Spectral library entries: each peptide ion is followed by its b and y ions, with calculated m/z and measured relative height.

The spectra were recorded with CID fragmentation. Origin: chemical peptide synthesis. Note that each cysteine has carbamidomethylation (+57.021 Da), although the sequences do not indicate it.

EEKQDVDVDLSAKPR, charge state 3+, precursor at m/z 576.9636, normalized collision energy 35
[
    175.119 / 3 <y1>
    194.097 / 1 <b3 2+>
    200.637 / 2 <y3 2+>
    236.156 / 3 <y4 2+>
    258.127 / 4 <b4 2+>
    259.092 / 3 <b2>
    272.172 / 29 <y2>
    279.672 / 24 <y5 2+>
    315.640 / 2 <b5 2+>
    336.214 / 100 <y6 2+>
    365.174 / 2 <b6 2+>
    387.187 / 3 <b3>
    393.727 / 17 <y7 2+>
    400.267 / 24 <y3>
    422.688 / 4 <b7 2+>
    443.261 / 70 <y8 2+>
    471.304 / 39 <y4>
    472.222 / 14 <b8 2+>
    500.775 / 17 <y9 2+>
    515.246 / 6 <b4>
    550.309 / 46 <y10 2+>
    558.336 / 69 <y5>
    586.278 / 2 <b10 2+>
    607.822 / 51 <y11 2+>
    630.273 / 3 <b5>
    665.312 / 5 <b12 2+>
    671.420 / 46 <y6>
    671.852 / 46 <y12 2+>
    729.341 / 12 <b6>
    729.360 / 12 <b13 2+>
    735.899 / 15 <y13 2+>
    777.886 / 6 <b14 2+>
    786.447 / 15 <y7>
    800.420 / 7 <y14 2+>
    844.368 / 7 <b7>
    885.515 / 4 <y8>
    943.437 / 2 <b8>
    1000.542 / 2 <y9>
    1058.464 / 7 <b9>
    1099.611 / 1 <y10>
    1171.548 / 1 <b10>
    1258.580 / 1 <b11>
    1329.617 / 1 <b12>
]

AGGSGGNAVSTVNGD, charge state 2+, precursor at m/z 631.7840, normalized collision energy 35
[
    186.087 / 1 <b3>
    191.066 / 2 <y2>
    273.119 / 1 <b4>
    305.109 / 10 <y3>
    330.141 / 1 <b5>
    387.162 / 4 <b6>
    404.178 / 4 <y4>
    501.205 / 4 <b7>
    505.225 / 11 <y5>
    572.242 / 15 <b8>
    592.257 / 77 <y6>
    671.311 / 100 <b9>
    691.326 / 18 <y7>
    758.343 / 17 <b10>
    762.363 / 4 <y8>
    859.390 / 12 <b11>
    876.406 / 1 <y9>
    933.427 / 1 <y10>
    958.459 / 66 <b12>
    990.449 / 2 <y11>
    1072.502 / 7 <b13>
    1077.481 / 1 <y12>
    1129.523 / 1 <b14>
    1134.502 / 1 <y13>
    1191.524 / 1 <y14>
]

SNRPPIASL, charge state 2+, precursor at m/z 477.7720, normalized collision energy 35
[
    132.102 / 1 <y1>
    202.082 / 3 <b2>
    219.134 / 50 <y2>
    228.122 / 1 <b4 2+>
    276.648 / 1 <b5 2+>
    290.171 / 18 <y3>
    333.190 / 2 <b6 2+>
    358.183 / 35 <b3>
    368.709 / 11 <b7 2+>
    377.235 / 1 <y7 2+>
    403.255 / 24 <y4>
    412.225 / 100 <b8 2+>
    434.256 / 1 <y8 2+>
    455.236 / 8 <b4>
    500.308 / 1 <y5>
    552.289 / 1 <b5>
    597.361 / 36 <y6>
    665.373 / 63 <b6>
    736.410 / 83 <b7>
    753.462 / 8 <y7>
    823.442 / 22 <b8>
    867.505 / 1 <y8>
]

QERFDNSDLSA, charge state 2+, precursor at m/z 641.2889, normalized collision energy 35
[
    258.108 / 1 <b2>
    338.656 / 1 <b5 2+>
    395.678 / 7 <b6 2+>
    405.198 / 1 <y4>
    414.210 / 5 <b3>
    439.194 / 6 <b7 2+>
    492.230 / 6 <y5>
    496.707 / 38 <b8 2+>
    553.249 / 58 <b9 2+>
    561.278 / 19 <b4>
    596.765 / 100 <b10 2+>
    606.273 / 7 <y6>
    676.305 / 6 <b5>
    721.300 / 2 <y7>
    790.348 / 4 <b6>
    877.380 / 3 <b7>
    992.407 / 12 <b8>
    1024.469 / 4 <y9>
    1105.491 / 24 <b9>
]

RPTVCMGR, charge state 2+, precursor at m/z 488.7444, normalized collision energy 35
[
    175.119 / 10 <y1>
    232.140 / 3 <y2>
    254.161 / 9 <b2>
    262.109 / 3 <y4 2+>
    307.658 / 2 <b5 2+>
    355.209 / 4 <b3>
    363.181 / 6 <y3>
    373.178 / 3 <b6 2+>
    401.689 / 11 <b7 2+>
    410.694 / 23 <y7 2+>
    454.277 / 13 <b4>
    523.212 / 10 <y4>
    614.308 / 14 <b5>
    622.280 / 9 <y5>
    723.328 / 13 <y6>
    745.348 / 16 <b6>
    802.370 / 33 <b7>
    820.380 / 100 <y7>
]

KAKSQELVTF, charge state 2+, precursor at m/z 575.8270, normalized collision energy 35
[
    166.086 / 6 <y1>
    200.139 / 2 <b2>
    267.134 / 55 <y2>
    272.166 / 1 <b5 2+>
    328.234 / 4 <b3>
    366.202 / 4 <y3>
    393.229 / 5 <b7 2+>
    415.266 / 3 <b4>
    442.764 / 22 <b8 2+>
    479.286 / 23 <y4>
    493.287 / 65 <b9 2+>
    543.325 / 9 <b5>
    608.329 / 2 <y5>
    672.367 / 8 <b6>
    736.388 / 1 <y6>
    785.452 / 16 <b7>
    823.420 / 2 <y7>
    884.520 / 100 <b8>
    951.515 / 3 <y8>
    985.568 / 8 <b9>
    1022.552 / 6 <y9>
]

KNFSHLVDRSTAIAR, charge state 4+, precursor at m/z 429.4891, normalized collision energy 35
[
    175.119 / 3 <y1>
    180.124 / 1 <y3 2+>
    205.440 / 1 <b5 3+>
    215.642 / 1 <y4 2+>
    239.126 / 1 <b4 2+>
    243.134 / 1 <b6 3+>
    243.145 / 1 <b2>
    246.156 / 2 <y2>
    266.166 / 1 <y5 2+>
    276.157 / 2 <b7 3+>
    297.167 / 1 <y8 3+>
    307.656 / 9 <b5 2+>
    309.682 / 1 <y6 2+>
    314.500 / 1 <b8 3+>
    330.189 / 1 <y9 3+>
    359.240 / 3 <y3>
    364.198 / 5 <b6 2+>
    366.533 / 1 <b9 3+>
    367.884 / 6 <y10 3+>
    387.733 / 10 <y7 2+>
    390.214 / 2 <b3>
    395.544 / 1 <b10 3+>
    413.570 / 11 <y11 3+>
    413.732 / 11 <b7 2+>
    429.226 / 1 <b11 3+>
    430.277 / 1 <y4>
    442.581 / 3 <y12 3+>
    445.246 / 13 <y8 2+>
    452.905 / 2 <b12 3+>
    471.246 / 2 <b8 2+>
    477.246 / 1 <b4>
    490.600 / 1 <b13 3+>
    491.604 / 19 <y13 3+>
    494.780 / 87 <y9 2+>
    514.279 / 2 <b14 3+>
    529.618 / 100 <y14 3+>
    531.325 / 2 <y5>
    549.296 / 1 <b9 2+>
    551.322 / 34 <y10 2+>
    592.812 / 1 <b10 2+>
    614.305 / 8 <b5>
    618.357 / 1 <y6>
    619.852 / 7 <y11 2+>
    643.336 / 1 <b11 2+>
    663.368 / 8 <y12 2+>
    678.855 / 1 <b12 2+>
    727.389 / 1 <b6>
    735.397 / 1 <b13 2+>
    736.902 / 1 <y13 2+>
    774.458 / 1 <y7>
    826.457 / 1 <b7>
    1097.585 / 1 <b9>
]

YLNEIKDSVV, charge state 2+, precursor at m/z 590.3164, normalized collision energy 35
[
    217.155 / 10 <y2>
    274.158 / 14 <y5 2+>
    277.155 / 22 <b2>
    304.187 / 2 <y3>
    381.213 / 1 <b6 2+>
    391.198 / 8 <b3>
    395.221 / 4 <y7 2+>
    452.243 / 13 <y8 2+>
    482.243 / 16 <b8 2+>
    508.785 / 33 <y9 2+>
    520.240 / 29 <b4>
    531.777 / 100 <b9 2+>
    547.309 / 41 <y5>
    633.324 / 64 <b5>
    660.393 / 22 <y6>
    761.419 / 11 <b6>
    789.435 / 15 <y7>
    876.446 / 2 <b7>
    903.478 / 75 <y8>
    963.478 / 29 <b8>
    1016.562 / 4 <y9>
    1062.547 / 69 <b9>
]

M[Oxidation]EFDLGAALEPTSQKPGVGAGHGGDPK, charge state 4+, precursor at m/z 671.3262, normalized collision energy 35
[
    204.103 / 1 <y6 3+>
    223.110 / 1 <y7 3+>
    244.166 / 18 <y2>
    265.796 / 1 <y9 3+>
    277.085 / 2 <b2>
    317.826 / 1 <y11 3+>
    334.162 / 1 <y7 2+>
    359.193 / 1 <y3>
    392.876 / 1 <y13 3+>
    398.191 / 1 <y9 2+>
    416.214 / 1 <y4>
    424.154 / 2 <b3>
    435.562 / 1 <y14 3+>
    473.235 / 1 <y5>
    476.236 / 1 <y11 2+>
    498.255 / 1 <y16 3+>
    530.606 / 4 <y17 3+>
    539.181 / 3 <b4>
    573.620 / 2 <y18 3+>
    610.294 / 1 <y6>
    611.315 / 2 <y19 3+>
    634.994 / 3 <y20 3+>
    652.265 / 5 <b5>
    658.673 / 3 <y21 3+>
    677.680 / 1 <y22 3+>
    696.355 / 1 <y15 2+>
    709.286 / 2 <b6>
    715.375 / 2 <y23 3+>
    738.353 / 3 <y8>
    746.879 / 1 <y16 2+>
    753.717 / 4 <y24 3+>
    756.364 / 1 <b23 3+>
    775.371 / 1 <b24 3+>
    780.323 / 3 <b7>
    795.374 / 28 <y9>
    795.405 / 28 <y17 2+>
    802.740 / 7 <y25 3+>
    813.713 / 100 <b25 3+>
    845.754 / 1 <y26 3+>
    846.064 / 1 <b26 3+>
    851.360 / 6 <b8>
    859.926 / 5 <y18 2+>
    866.417 / 2 <b16 2+>
    894.443 / 14 <y10>
    894.927 / 14 <b17 2+>
    916.469 / 2 <y19 2+>
    944.461 / 1 <b18 2+>
    951.464 / 2 <y11>
    951.987 / 2 <y20 2+>
    964.444 / 2 <b9>
    987.506 / 1 <y21 2+>
    1008.491 / 5 <b20 2+>
    1037.001 / 1 <b21 2+>
    1048.517 / 1 <y12>
    1072.558 / 1 <y23 2+>
    1093.487 / 3 <b10>
    1134.042 / 1 <b23 2+>
    1162.552 / 1 <b24 2+>
    1176.612 / 1 <y13>
    1268.592 / 1 <b26 2+>
    1506.678 / 1 <b14>
]